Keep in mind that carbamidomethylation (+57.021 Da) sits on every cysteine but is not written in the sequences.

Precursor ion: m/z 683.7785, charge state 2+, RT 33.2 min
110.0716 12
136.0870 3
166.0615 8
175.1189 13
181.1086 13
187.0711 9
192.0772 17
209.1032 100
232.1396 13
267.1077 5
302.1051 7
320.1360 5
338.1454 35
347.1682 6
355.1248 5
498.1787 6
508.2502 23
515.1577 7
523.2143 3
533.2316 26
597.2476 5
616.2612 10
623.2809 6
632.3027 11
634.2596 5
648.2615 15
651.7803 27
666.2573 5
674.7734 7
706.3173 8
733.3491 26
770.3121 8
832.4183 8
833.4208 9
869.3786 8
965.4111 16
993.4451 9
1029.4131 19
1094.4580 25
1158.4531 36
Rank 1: AHECVM(ox)DGFER 0.99
Monoisotopic mass: 1365.5442 Da; Error: -1.3 ppm; Share of listed intensity explained: 69%; Bonds covered: 8 of 10; Neutral mass: 1365.542 Da
Fragment annotation: 110.0716 is imm. H, 175.1189 is y1, 181.1086 is a2, 209.1032 is b2, 267.1077 is int. HE, 320.1360 is b3-H2O, 338.1454 is b3, 498.1787 is b4, 508.2502 is y4, 597.2476 is b5, 616.2612 is y10-CH4SO++, 623.2809 is y5, 648.2615 is y10++, 651.7803 is prec-CH4SO++, 674.7734 is prec-H2O++, 706.3173 is y6-CH4SO, 770.3121 is y6, 869.3786 is y7, 965.4111 is y8-CH4SO, 1029.4131 is y8, 1094.4580 is y9-CH4SO, 1158.4531 is y9
Probable co-eluting peptide: EGGECVTVGEDGR, charge 2, m/z 682.79; its peaks: 187.0711 is b2, 232.1396 is y2, 347.1682 is y3, 533.2316 is y5, 632.3027 is y6, 733.3491 is y7, 832.4183 is y8

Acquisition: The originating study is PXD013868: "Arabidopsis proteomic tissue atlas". Sample: Arabidopsis thaliana. Recorded for this sample: strain: Columbia-0; genotype: wild type. Digested with trypsin. Mass spectrometer Q Exactive HF, fragmentation HCD.